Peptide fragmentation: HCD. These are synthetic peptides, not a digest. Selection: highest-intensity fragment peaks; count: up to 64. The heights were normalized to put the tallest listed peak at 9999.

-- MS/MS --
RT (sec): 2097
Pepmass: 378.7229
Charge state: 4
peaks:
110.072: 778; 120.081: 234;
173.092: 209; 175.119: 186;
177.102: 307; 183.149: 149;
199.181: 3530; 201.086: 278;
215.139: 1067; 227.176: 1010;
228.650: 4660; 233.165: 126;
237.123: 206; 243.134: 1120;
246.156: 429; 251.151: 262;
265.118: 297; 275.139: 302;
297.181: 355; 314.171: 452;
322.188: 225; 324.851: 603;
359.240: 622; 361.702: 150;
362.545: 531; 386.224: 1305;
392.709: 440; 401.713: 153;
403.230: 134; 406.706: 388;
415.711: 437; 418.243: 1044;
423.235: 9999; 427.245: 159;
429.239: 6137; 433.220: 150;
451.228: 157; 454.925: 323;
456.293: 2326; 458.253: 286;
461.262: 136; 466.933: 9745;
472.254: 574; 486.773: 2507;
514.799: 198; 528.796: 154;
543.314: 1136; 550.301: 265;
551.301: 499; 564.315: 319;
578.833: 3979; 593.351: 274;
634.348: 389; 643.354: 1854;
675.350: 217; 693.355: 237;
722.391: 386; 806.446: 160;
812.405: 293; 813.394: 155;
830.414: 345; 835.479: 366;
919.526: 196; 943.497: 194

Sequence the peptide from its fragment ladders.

Neutral precursor mass: 1510.862 Da, from m/z 378.7229 at charge 4+.

With water plus a proton (19.018) as the starting point, the y ladder from the C-terminus reads:
y1 175.119: +156.101 = R
y2 246.156: +71.037 = A
y3 359.240: +113.084 = L/I
y4 456.293: +97.053 = P
y5 593.351: +137.058 = H
y6 722.391: +129.040 = E
y7 835.479: +113.088 = L/I
Between the last y ion and the whole peptide (MH+): 676.39 = unidentified residues

Take a proton (1.007) as the start and read the b series from the N-terminus:
b2 227.176: +226.169 = perhaps L/I + L/I
b 919.526: +692.350 = unidentified residues

Given the precursor mass, the b ion at 227.176 and the y ion at 835.479 break bonds that are 450.22 apart: unidentified residues

The steps fix <gap 226.169><gap 450.22>LEHPLAR, where a mass stands for residues that they leave open. I and L are not distinguished.

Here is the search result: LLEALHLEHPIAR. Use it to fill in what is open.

LL weighs 226.168, for the gap of 226.169.
EALH weighs 450.223, for the gap of 450.22.
Total: 1510.862 Da calculated, 1510.862 Da from the precursor.

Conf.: 99%
Identified fragments: 466.933 = y12^3 | 429.239 = y11^3 | 228.650 = y4^2 | 578.833 = y10^2 | 199.181 = a2 | 486.773 = y8^2 | 456.293 = y4 | 643.354 = y11^2 | 386.224 = y10^3 | 543.314 = y9^2 | 243.134 = internal LE | 215.139 = internal LE-CO | 418.243 = y7^2 | 227.176 = b2 | 110.072 = Imm-H | 359.240 = y3 | 324.851 = y8^3 | 362.545 = y9^3 | 314.171 = internal LEA | 246.156 = y2 | 634.348 = y11-H2O^2 | 722.391 = y6 | 835.479 = y7 | 297.181 = y5^2 | 201.086 = internal EA | 593.351 = y5 | 251.151 = internal LH | 322.188 = internal ALH | 173.092 = internal EA-CO | 919.526 = b8 | 175.119 = y1 | 451.228 = internal EALH | 528.796 = b9^2 | 361.702 = y6^2